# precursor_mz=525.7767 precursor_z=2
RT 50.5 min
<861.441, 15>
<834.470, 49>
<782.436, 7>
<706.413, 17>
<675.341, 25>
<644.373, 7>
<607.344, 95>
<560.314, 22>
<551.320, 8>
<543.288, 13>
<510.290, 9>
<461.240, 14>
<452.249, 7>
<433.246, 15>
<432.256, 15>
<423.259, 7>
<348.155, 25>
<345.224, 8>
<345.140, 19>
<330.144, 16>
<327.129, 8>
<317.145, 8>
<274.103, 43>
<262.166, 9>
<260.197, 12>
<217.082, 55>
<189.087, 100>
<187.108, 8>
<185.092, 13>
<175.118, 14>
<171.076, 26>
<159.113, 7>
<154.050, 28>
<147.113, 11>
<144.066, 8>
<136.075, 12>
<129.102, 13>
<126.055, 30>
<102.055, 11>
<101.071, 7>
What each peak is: y1 (147.113), y2 (260.197), y3 (423.259), y4 (510.290), y5 (607.344), y6 (706.413), y8 (834.470), b2 (217.082), b3 (274.103), b4 (345.140), y1-H2O (129.102), b4-H2O (327.129), a2 (189.087), a4 (317.145), internal PS (185.092), internal PSY-H2O (330.144), internal PSY (348.155), internal PSYL (461.240), immonium E (102.055), immonium Y (136.075)
Suggested sequence: SEGAVPSYLK [confident, 99%]
Modified residues: none | Intensity explained: 66% | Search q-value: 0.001 | From protein: Chlorophyll a-b binding protein, chloroplastic (D9Q98_002614, A0A9D4YZI8) | Peptide ends: one end was not made by the enzyme | Stretches of unproven order: S1-E2

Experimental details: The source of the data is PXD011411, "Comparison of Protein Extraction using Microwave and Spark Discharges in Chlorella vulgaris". Taxonomy: Chlorella vulgaris. The study compares protein extraction from the green alga Chlorella vulgaris by classical microwave treatment and by a self-developed spark discharge (plasma), and looks at protein modifications to judge which method is gentler. Proteins were recovered from the supernatant and the pellet, processed either directly after treatment or after 2 h incubation on ice. Recorded for this sample: material: whole cells; treatment: spark discharge; extract: pellet; time: directly processed. Digestion enzyme: trypsin. The peptide ions were fragmented by HCD; the mass spectrometer was Q Exactive.